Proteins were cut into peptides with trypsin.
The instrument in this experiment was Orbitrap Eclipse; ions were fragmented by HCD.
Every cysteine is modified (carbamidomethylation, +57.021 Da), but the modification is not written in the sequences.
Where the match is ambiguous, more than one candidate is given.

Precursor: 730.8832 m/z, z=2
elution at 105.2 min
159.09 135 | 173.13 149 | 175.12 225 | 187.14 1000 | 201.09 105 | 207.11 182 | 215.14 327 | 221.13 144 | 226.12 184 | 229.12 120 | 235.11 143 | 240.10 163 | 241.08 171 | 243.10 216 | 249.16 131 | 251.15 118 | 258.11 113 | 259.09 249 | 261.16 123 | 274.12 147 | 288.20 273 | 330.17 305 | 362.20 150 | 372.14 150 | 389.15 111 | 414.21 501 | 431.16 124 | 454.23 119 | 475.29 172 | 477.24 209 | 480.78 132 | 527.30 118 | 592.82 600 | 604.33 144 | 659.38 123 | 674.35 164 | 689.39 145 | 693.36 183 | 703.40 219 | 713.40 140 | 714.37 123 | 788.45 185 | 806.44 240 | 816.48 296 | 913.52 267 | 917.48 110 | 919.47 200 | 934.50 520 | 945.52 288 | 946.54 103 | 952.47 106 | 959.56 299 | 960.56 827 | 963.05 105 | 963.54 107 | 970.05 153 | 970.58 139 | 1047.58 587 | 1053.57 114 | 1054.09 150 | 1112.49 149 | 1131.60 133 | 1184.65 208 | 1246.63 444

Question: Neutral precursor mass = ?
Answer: Evaluating 2 × (m/z − 1.00728) gives 1459.752 Da.

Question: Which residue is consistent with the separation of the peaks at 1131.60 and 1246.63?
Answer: The gap comes to 115.03. The residue that fits is aspartate (D), residue mass 115.03.

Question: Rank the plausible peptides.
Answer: TLDWEIVELTNK
ID confidence: almost certain, 99%
Competing matches: none close

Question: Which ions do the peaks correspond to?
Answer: 261.16 (y2), 362.20 (y3), 475.29 (y4), 604.33 (y5), 703.40 (y6), 816.48 (y7), 945.52 (y8), 1131.60 (y9), 1246.63 (y10), 215.14 (b2), 330.17 (b3), 187.14 (a2), 431.16 (int(DWE)), 159.09 (Imm-W)